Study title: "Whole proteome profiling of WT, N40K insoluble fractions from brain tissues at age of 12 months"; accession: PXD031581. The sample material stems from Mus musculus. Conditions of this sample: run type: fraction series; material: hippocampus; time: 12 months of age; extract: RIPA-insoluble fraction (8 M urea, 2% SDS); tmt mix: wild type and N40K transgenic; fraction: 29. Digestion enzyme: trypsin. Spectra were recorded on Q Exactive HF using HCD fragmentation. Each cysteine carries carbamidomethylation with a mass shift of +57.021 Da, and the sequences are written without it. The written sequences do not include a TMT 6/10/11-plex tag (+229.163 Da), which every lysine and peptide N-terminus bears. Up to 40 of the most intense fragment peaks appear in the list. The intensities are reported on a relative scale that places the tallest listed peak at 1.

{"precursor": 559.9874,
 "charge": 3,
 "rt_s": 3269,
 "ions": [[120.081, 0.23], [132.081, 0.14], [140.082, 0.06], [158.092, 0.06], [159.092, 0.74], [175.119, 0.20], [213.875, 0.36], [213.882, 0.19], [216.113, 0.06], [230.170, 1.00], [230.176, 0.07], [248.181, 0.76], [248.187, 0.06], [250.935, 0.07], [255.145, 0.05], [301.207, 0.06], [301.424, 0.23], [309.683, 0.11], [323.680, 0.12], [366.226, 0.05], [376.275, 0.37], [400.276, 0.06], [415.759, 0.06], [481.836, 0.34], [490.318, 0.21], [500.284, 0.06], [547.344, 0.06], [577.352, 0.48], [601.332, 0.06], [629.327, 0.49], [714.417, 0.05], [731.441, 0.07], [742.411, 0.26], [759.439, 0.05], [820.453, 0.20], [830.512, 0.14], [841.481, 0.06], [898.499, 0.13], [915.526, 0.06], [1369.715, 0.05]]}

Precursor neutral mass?
Subtract 1.00728 from the m/z and multiply the result by 3: 1676.940 Da.

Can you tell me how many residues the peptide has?
10 residues.

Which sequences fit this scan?
MREIVGWSNK (confident)

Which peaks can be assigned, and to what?
159.092: Imm-W
230.170: whole tag
323.680: b(3)^2
376.275: y(1)
490.318: y(2)
500.284: b(2)-NH3
577.352: y(3)
629.327: b(3)-NH3
731.441: a(4)
742.411: b(4)-NH3
759.439: b(4)
820.453: y(5)
841.481: b(5)-NH3
898.499: b(6)-NH3
915.526: b(6)

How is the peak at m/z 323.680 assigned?
The signal at m/z 323.680 is annotated b(3)^2: the first 3 residues (MRE), charge 2+.

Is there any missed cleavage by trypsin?
The chain stayed uncut after R2, which makes 1.

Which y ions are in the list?
y1, y2, y3 and y5.

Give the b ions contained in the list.
b3, b4 and b6.